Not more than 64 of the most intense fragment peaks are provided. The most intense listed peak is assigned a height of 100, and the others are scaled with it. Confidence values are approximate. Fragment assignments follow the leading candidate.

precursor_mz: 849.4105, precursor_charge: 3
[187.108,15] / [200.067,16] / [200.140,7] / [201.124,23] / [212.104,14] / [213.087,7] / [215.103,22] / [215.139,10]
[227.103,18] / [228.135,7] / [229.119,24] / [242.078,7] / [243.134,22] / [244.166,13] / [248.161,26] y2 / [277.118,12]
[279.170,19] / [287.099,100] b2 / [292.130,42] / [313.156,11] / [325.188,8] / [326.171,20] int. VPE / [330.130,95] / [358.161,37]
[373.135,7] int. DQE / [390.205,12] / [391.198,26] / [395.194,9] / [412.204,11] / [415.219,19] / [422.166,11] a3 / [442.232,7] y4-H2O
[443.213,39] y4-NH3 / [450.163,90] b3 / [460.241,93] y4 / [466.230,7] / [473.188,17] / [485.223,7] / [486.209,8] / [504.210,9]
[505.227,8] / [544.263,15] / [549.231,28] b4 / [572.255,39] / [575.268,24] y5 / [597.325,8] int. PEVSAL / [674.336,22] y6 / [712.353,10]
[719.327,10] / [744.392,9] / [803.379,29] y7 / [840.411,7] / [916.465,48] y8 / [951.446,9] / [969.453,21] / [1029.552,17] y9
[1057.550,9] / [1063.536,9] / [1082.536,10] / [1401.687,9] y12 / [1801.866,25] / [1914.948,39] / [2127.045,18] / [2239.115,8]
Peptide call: (cam)-DNYVPEVSALDQEIIEVDPDTK 0.70
Precursor neutral mass: 2545.210 Da

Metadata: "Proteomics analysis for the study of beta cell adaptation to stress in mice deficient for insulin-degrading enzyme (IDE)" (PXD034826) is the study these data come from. The sample was prepared from Mus musculus. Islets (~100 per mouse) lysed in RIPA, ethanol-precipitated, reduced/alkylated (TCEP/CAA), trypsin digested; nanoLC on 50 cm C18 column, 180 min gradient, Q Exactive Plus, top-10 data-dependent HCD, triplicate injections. Conditions of this sample: strain: NOD; material: pancreatic islets. Protease: trypsin. These are deconvoluted peaks, so an ion of higher charge, the precursor included, can appear at its 1+ m/z.